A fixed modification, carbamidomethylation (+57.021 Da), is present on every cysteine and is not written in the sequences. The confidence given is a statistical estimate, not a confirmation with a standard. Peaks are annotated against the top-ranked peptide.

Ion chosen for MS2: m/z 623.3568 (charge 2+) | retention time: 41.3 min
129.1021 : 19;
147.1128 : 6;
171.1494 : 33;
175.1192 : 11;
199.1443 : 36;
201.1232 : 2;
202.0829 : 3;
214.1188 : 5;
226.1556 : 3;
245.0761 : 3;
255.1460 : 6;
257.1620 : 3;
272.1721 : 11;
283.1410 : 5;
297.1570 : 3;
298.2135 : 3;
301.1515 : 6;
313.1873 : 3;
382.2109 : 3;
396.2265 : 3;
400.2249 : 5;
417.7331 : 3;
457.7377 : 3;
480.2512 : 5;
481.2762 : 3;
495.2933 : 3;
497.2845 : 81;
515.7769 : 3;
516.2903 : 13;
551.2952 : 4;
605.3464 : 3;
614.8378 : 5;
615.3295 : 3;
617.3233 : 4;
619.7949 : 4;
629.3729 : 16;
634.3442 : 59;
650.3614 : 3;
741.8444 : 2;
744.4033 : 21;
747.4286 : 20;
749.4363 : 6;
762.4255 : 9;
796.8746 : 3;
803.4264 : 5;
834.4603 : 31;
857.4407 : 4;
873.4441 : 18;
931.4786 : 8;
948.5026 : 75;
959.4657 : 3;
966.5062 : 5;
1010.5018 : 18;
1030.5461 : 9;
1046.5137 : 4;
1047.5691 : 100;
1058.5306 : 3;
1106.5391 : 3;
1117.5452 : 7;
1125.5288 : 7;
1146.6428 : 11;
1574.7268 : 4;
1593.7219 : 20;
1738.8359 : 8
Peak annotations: y1+ = 175.1192; y2+ = 272.1721; y4+ = 497.2845; y5+ = 634.3442; y6+ = 747.4286; y7+ = 834.4603; y7++ = 417.7331; y8+ = 948.5026; y9+ = 1047.5691; y10+ = 1146.6428; b2+ = 199.1443; b3+ = 298.2135; b7+ = 749.4363; y2-NH3+ = 255.1460; y8-NH3+ = 931.4786; y9-NH3+ = 1030.5461; y9-NH3++ = 515.7769; b5-H2O+ = 481.2762; a2+ = 171.1494; int. SL = 201.1232; int. NS = 202.0829; int. VN = 214.1188; int. VNS-H2O = 283.1410; int. VNS = 301.1515; int. VVN = 313.1873
Suggested sequence: VVVNSLHPQPR (0.99)
Monoisotopic mass: 1244.6990 Da
Mass error: +0.1 ppm
Intensity explained: 67%
Bond coverage: 9 of 10
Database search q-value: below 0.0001
Neutral mass: 1244.699 Da
Stretches of unproven order: P8-Q9
Probably co-isolated: KKQEDIDHEDIGQGVR (3+), giving y5+ = 516.2903; y6+ = 629.3729; y7+ = 744.4033; b7+ = 857.4407; y8+ = 873.4441; y9+ = 1010.5018; y10+ = 1125.5288; y15+ = 1738.8359

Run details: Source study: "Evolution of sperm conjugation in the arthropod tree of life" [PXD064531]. The peptides come from proteins digested with trypsin. The instrument was Orbitrap Fusion Lumos.